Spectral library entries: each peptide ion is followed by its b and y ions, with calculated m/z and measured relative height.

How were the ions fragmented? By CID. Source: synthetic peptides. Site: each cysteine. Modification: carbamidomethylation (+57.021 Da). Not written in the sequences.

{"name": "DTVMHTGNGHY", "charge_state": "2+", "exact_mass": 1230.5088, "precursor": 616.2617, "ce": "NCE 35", "mz_values": [182.081, 217.082, 316.150, 319.140, 376.162, 393.170, 447.191, 457.195, 458.690, 490.204, 508.224, 525.725, 547.226, 558.748, 584.250, 648.274, 685.297, 785.333, 913.383, 916.373, 1015.441, 1050.442], "intensity_values": [37, 74, 111, 74, 37, 111, 37, 74, 259, 74, 519, 1000, 259, 370, 852, 333, 111, 370, 111, 296, 74, 74], "label": ["y1", "b2", "b3", "y2", "y3", "y7++", "b4", "b9++", "y8++", "y4", "y9++", "b10++", "y5", "y10++", "b5", "y6", "b6", "y7", "b9", "y8", "y9", "b10"]}

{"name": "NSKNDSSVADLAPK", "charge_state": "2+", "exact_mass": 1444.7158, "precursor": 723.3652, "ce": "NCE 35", "mz_values": [244.166, 315.203, 330.177, 428.287, 444.220, 509.725, 543.314, 559.247, 566.267, 601.786, 614.351, 622.828, 646.279, 650.312, 666.344, 713.419, 800.451, 832.380, 887.483, 903.417, 1002.510, 1018.444, 1116.553, 1131.528, 1202.565, 1244.648, 1299.618], "intensity_values": [373, 136, 68, 525, 102, 17, 153, 254, 34, 51, 305, 932, 51, 51, 356, 305, 203, 102, 542, 68, 475, 559, 1000, 169, 712, 51, 34], "label": ["y2", "y3", "b3", "y4", "b4", "b10++", "y5", "b5", "b11++", "b12++", "y6", "y12++", "b6", "b13++", "y13++", "y7", "y8", "b8", "y9", "b9", "y10", "b10", "y11", "b11", "b12", "y12", "b13"]}

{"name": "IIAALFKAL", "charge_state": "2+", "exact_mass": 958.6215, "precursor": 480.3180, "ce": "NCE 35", "mz_values": [203.139, 227.175, 298.213, 331.234, 367.234, 369.250, 379.252, 414.771, 423.776, 591.386, 629.402, 662.424, 733.461, 757.497, 828.534, 846.545], "intensity_values": [100, 330, 120, 60, 20, 250, 30, 80, 20, 190, 90, 140, 1000, 200, 220, 20], "label": ["y2", "b2", "b3", "y3", "y7++", "b4", "b7++", "b8++", "y8++", "y5", "b6", "y6", "y7", "b7", "b8", "y8"]}

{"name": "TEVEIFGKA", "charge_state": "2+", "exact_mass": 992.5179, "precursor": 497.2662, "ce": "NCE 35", "mz_values": [218.150, 231.098, 275.171, 330.166, 332.687, 382.221, 422.240, 446.742, 452.742, 459.209, 535.324, 572.293, 664.366, 719.361, 763.435, 776.383, 892.477, 904.477], "intensity_values": [20, 540, 110, 130, 220, 40, 250, 40, 280, 130, 150, 280, 340, 150, 1000, 80, 10, 30], "label": ["y2", "b2", "y3", "b3", "y6++", "y7++", "y4", "y8++", "b8++", "b4", "y5", "b5", "y6", "b6", "y7", "b7", "y8", "b8"]}

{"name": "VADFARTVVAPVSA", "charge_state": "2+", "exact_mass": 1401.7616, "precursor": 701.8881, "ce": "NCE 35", "mz_values": [286.140, 373.208, 444.245, 504.245, 515.788, 543.314, 559.322, 564.314, 613.848, 616.835, 642.382, 652.354, 657.364, 660.346, 743.430, 761.394, 860.462, 899.531, 959.531, 970.568, 1030.568, 1226.689], "intensity_values": [20, 460, 460, 10, 30, 90, 40, 200, 380, 20, 20, 10, 230, 30, 20, 20, 160, 20, 780, 10, 1000, 50], "label": ["b3", "y4", "y5", "b5", "b10++", "y6", "y11++", "b11++", "b12++", "y12++", "y7", "y13++", "b13++", "b6", "y8", "b7", "b8", "y9", "b9", "y10", "b10", "b12"]}

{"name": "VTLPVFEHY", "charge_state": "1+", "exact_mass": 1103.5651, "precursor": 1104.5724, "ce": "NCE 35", "mz_values": [319.140, 448.183, 595.251, 657.397, 694.320, 786.440, 791.372, 904.456, 923.499, 1005.504], "intensity_values": [80, 70, 260, 20, 20, 50, 1000, 240, 500, 30], "label": ["y2", "y3", "y4", "b6", "y5", "b7", "y6", "y7", "b8", "y8"]}